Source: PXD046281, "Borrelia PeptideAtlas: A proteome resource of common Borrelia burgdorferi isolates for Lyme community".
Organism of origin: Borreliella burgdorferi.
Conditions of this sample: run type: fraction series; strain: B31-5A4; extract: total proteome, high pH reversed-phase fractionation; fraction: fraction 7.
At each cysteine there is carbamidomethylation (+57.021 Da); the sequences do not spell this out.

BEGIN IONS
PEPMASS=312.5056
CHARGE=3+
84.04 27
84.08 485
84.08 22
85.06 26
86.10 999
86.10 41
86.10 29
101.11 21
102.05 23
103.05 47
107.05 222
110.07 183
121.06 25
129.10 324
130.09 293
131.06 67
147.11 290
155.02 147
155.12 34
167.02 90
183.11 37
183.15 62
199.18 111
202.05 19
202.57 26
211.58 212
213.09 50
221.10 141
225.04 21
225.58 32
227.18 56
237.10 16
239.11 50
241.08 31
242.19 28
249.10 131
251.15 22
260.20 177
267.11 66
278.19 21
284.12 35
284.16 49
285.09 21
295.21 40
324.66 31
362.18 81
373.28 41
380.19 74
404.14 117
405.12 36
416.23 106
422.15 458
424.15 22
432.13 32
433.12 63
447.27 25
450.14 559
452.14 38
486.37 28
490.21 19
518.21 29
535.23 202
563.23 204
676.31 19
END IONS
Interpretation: [+42.0106]-DYEILLK - highly likely
PTMs: acetylation on the N-terminus
Chemical formula: C44H70N8O14
Order not fixed by the main ion series: D1-E3
Ion assignments:
* 147.11 = y1 +K
* 260.20 = y2 +L
* 373.28 = y3 +L
* 486.37 = y4 +I
* 450.14 = b3 +[+42.0106]-DYE
* 563.23 = b4 +I
* 676.31 = b5 +L
* 129.10 = y1-H2O
* 130.09 = y1-NH3
* 242.19 = y2-H2O
* 432.13 = b3-H2O
* 422.15 = a3
* 535.23 = a4
* 199.18 = internal IL-CO
* 227.18 = internal IL
* 84.04 = imm E-H2O
* 84.08 = imm K-NH3
* 86.10 = imm L/I
* 101.11 = imm K
* 102.05 = imm E